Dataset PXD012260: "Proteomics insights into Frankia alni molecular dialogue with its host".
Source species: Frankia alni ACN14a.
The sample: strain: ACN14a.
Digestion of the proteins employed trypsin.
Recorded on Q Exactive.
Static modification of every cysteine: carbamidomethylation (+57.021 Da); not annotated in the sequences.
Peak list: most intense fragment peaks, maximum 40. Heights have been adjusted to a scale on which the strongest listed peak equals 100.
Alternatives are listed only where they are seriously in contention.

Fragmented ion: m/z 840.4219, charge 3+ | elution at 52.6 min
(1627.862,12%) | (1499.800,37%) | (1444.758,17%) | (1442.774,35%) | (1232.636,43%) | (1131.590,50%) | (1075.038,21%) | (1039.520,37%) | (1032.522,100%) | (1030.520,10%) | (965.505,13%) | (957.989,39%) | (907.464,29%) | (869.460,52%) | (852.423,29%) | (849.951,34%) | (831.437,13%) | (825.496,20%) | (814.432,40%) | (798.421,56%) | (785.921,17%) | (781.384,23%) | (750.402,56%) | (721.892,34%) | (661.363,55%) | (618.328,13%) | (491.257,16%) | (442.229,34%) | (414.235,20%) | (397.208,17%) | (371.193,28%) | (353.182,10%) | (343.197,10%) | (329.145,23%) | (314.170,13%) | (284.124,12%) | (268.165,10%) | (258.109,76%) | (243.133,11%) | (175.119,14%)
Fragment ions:
175.12  y1
491.26  y4
661.36  y6
798.42  y7
869.46  y8
1032.52  y9
1131.59  y10
1232.64  y11
1442.77  y13
721.89  y13^2
1499.80  y14
750.40  y14^2
785.92  y15^2
1627.86  y16
814.43  y16^2
849.95  y17^2
907.46  y18^2
957.99  y19^2
1039.52  y20^2
1075.04  y21^2
258.11  b3
371.19  b4
442.23  b5
1030.52  y20-H2O^2
353.18  b4-H2O
343.20  a4
414.24  a5
243.13  internal EL
268.17  internal GPL
314.17  internal AEL
Putative IDs:
- GAELAYTDAGAGPLTVYAHGLTQSR - almost certain
Modified residues: none | Formula: C110H171N31O37 | Calculated mass: 2518.2452 Da | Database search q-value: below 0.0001 | Protein: Predicted hydrolase or acyltransferase (Alpha/beta hydrolase superfamily) (FRAAL3118, Q0RL43) | Protein's organism: Frankia alni